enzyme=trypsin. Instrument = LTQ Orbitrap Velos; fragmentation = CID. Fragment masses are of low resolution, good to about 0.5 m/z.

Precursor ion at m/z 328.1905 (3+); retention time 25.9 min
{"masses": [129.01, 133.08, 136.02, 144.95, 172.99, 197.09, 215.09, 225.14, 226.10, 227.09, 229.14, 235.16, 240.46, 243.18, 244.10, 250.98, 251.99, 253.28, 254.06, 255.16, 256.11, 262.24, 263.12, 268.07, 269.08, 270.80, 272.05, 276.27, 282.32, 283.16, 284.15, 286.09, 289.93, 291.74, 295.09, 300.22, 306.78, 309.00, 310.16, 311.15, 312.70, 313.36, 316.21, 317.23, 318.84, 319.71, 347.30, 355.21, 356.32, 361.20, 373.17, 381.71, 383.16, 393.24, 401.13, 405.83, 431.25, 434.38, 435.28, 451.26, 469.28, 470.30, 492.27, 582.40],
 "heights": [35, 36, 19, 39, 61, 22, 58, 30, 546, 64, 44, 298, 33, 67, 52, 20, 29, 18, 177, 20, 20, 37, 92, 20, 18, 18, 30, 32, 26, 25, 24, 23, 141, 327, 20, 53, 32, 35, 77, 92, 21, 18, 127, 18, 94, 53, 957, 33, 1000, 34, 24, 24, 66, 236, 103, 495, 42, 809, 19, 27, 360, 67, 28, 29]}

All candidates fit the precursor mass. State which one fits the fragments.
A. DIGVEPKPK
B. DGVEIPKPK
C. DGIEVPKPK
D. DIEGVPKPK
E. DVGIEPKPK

Best fit: B
b and y ion matches: 6 for A, 11 for B, 7 for C, 6 for D and 7 for E.

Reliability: 0.99
Fragment matches:
mz,ion
172.99,b2
226.10,y2-H2O
235.16,y4^2+
254.06,b3-H2O
272.05,b3
289.93,y8^3+
291.74,y5^2+
356.32,y6^2+
401.13,b4
405.83,y7^2+
434.38,y8^2+
469.28,y4
470.30,y4 isotope
582.40,y5